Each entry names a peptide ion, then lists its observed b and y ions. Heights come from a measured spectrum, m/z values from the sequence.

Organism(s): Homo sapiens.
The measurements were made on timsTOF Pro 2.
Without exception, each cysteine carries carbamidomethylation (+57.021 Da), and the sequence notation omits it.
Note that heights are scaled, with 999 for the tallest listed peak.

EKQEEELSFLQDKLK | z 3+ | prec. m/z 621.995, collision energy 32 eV
1091.646[362] y9
978.562[246] y8
973.447[463] b8
867.967[644] y14^2
803.920[608] y13^2
773.331[442] b6
744.461[659] y6
631.377[782] y5
546.327[348] y9^2
515.246[333] b4
503.319[398] y4
489.785[594] y8^2
446.269[999] y7^2

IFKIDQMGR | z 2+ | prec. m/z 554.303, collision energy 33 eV
994.514[500] y8
847.445[839] y7
719.350[929] y6
617.366[639] b5
606.266[999] y5
502.339[949] b4
491.239[949] y4
389.255[619] b3
363.181[659] y3
261.160[929] b2

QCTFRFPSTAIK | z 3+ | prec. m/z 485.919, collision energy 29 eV
1125.515[490] b9
1066.604[669] y9
1024.467[455] b8
919.536[473] y8
840.382[553] b6
763.435[321] y7
664.345[508] y11^2
655.322[544] b11^2
616.366[830] y6
598.779[999] b10^2
584.330[758] y10^2
563.261[865] b9^2
533.806[847] y9^2
519.314[767] y5
460.272[535] y8^2
432.282[366] y4
331.234[669] y3
260.197[624] y2

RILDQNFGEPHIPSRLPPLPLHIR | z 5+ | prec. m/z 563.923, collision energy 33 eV
1073.537[240] b9
1055.672[493] y9
965.063[520] y17^2
944.495[363] b8
942.588[431] y8
872.031[719] y15^2
845.536[349] y7
823.504[794] y14^2
754.975[712] y13^2
748.483[506] y6
740.405[637] b6
710.870[568] b12^2
698.433[657] y12^2
649.906[766] y11^2
635.399[897] y5
626.362[951] b5
538.346[698] y4
498.303[999] b4
444.240[144] b7^2
425.262[766] y3
383.277[452] b3
370.706[438] b6^2
288.203[397] y2
270.192[554] b2

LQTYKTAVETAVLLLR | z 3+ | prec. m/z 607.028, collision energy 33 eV
1206.636[155] b11
1185.720[77] y11
1135.599[363] b10
1084.672[434] y10
1034.552[345] b9
1013.635[345] y9
914.567[446] y8
905.509[268] b8
853.496[303] y15^2
806.441[321] b7
789.467[452] y14^2
785.524[470] y7
738.943[719] y13^2
684.477[256] y6
613.440[369] y5
514.371[571] y4
401.287[987] y3
343.198[428] b3
288.203[999] y2
242.150[369] b2

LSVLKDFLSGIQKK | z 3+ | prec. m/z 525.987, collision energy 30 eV
1276.762[213] y11
1173.688[240] b11
1163.678[235] y10
1060.604[395] b10
1035.583[280] y9
920.556[515] y8
916.550[449] b8
803.466[435] b7
773.488[146] y7
731.935[999] y13^2
688.419[719] y12^2
660.404[497] y6
656.398[320] b6
638.885[946] y11^2
582.343[444] y10^2
573.372[559] y5
518.295[315] y9^2
516.350[306] y4
413.276[293] b4
403.266[49] y3
402.237[511] b7^2
387.248[435] y7^2

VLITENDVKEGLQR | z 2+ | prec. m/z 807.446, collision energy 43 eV
1401.733[433] y12
1288.649[831] y11
1187.601[760] y10
1141.610[637] b10
1058.559[752] y9
1012.567[168] b9
944.516[804] y8
884.472[495] b8
829.489[610] y7
785.404[548] b7
730.421[999] y6
602.326[424] y5
556.334[663] b5
473.283[725] y4
427.292[840] b4
326.244[911] b3
303.178[813] y2
213.160[946] b2

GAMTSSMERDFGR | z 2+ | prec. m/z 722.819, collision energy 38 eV
1213.498[705] b11
1185.532[793] y10
1066.429[999] b10
666.259[940] b7
650.337[779] y5
379.209[867] y3

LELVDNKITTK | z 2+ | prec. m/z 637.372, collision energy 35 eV
1160.652[487] y10
1031.609[168] y9
1026.583[453] b9
925.535[554] b8
918.525[772] y8
819.457[537] y7
704.430[999] y6
684.356[344] b6
590.387[722] y5
570.313[680] b5
356.218[327] b3
349.208[588] y3
248.160[537] y2
243.134[999] b2

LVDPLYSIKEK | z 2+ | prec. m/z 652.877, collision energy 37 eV
1191.662[59] y10
1092.594[385] y9
977.567[999] y8
880.514[464] y7
788.419[307] b7
767.430[751] y6
604.366[607] y5
517.334[529] y4
404.250[444] y3
213.160[666] b2